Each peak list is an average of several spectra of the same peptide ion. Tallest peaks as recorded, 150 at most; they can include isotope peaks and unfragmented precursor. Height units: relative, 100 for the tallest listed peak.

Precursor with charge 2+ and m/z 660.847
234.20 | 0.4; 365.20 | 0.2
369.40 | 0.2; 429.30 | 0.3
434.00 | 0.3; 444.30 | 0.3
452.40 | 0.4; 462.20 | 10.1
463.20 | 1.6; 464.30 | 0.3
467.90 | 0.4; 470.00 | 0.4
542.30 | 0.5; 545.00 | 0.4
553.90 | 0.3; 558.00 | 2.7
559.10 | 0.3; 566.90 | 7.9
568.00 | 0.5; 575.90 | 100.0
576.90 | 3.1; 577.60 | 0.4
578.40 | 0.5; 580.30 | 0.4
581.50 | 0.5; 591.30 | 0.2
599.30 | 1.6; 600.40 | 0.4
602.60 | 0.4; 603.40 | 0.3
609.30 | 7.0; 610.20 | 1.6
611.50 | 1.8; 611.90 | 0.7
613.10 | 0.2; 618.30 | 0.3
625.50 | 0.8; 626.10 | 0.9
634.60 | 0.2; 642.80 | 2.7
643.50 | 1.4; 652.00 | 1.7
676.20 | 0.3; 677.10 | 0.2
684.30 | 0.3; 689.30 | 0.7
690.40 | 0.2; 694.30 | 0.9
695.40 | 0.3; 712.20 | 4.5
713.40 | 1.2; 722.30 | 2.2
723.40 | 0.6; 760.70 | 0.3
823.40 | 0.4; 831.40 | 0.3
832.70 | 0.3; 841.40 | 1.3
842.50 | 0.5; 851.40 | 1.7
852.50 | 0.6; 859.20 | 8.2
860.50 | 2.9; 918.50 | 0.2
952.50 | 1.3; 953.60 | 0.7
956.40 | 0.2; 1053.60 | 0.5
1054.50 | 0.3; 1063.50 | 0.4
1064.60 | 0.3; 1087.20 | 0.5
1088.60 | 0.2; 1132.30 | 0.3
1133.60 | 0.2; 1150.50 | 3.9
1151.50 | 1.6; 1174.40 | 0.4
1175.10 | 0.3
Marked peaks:
- y4, 462.20
- y5 +F, 609.30
- y6 +L, 722.30
- y10, 1150.50
- y10++, 575.90
- b7, 712.20
- y10-H2O++, 566.90
- y4 iso1, 463.20
- y5 iso1, 610.20
- y6 iso1, 723.40
- y10 iso1, 1151.50
Call: VAPTTELFPMSK, high, 99%
Bonds covered: 4 of 11 | Stretches of unproven order: V1-A2, P3-E6, P9-K12

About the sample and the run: The sample derives from Escherichia coli. Which fragmentation method? CID. Low-resolution MS/MS; allow 0.5 m/z on fragment masses.